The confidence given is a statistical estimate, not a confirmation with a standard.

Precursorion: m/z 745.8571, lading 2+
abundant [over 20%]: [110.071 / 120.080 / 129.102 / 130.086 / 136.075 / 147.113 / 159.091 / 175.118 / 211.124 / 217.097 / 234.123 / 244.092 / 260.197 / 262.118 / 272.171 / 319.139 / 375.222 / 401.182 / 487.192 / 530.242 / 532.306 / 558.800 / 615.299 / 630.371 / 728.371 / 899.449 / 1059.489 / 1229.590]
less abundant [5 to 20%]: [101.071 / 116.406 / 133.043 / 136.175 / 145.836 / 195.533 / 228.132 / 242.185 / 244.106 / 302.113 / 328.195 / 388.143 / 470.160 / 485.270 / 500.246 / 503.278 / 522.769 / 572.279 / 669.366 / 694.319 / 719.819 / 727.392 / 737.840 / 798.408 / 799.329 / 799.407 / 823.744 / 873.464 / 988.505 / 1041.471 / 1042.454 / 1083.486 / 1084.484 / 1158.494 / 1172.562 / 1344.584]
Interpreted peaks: y1 +K (147.113) | y2 +L (260.197) | y5 +TGN (532.306) | y6 +H (669.366) | y7 +E (798.408) | y8 +T (899.449) | y9 +C(+57.02) (1059.489) | y9^2 (530.242) | y10 +L (1172.562) | y11 +G (1229.590) | y11^2 (615.299) | b2 +NF (262.118) | b3 +G (319.139) | b12 (1344.584) | y1-H2O (129.102) | y1-NH3 (130.086) | y2-H2O (242.185) | y9-H2O (1041.471) | b2-H2O (244.106) | b3-NH3 (302.113) | a2 (234.123) | NL internal (228.132) | Imm-H (110.071) | Imm-F (120.080) | Imm-C(cam) (133.043)
Proposed peptide: NFGLC(+57.02)TEHTGNLK - 0.99
Modified residues: carbamidomethylation on C5
Chemical formula: C63H99N19O21S
Calculated mass: 1489.6984 Da
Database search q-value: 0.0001
Precursor neutral mass: 1489.700 Da
Residues whose order the peaks leave open: N1-F2, T9-N11

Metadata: organism=Actinia fragacea. Sample details: material: nematocysts; extract: SDT buffer protein extract, trypsin digest. The digestion used trypsin. Instrument: Q Exactive HF.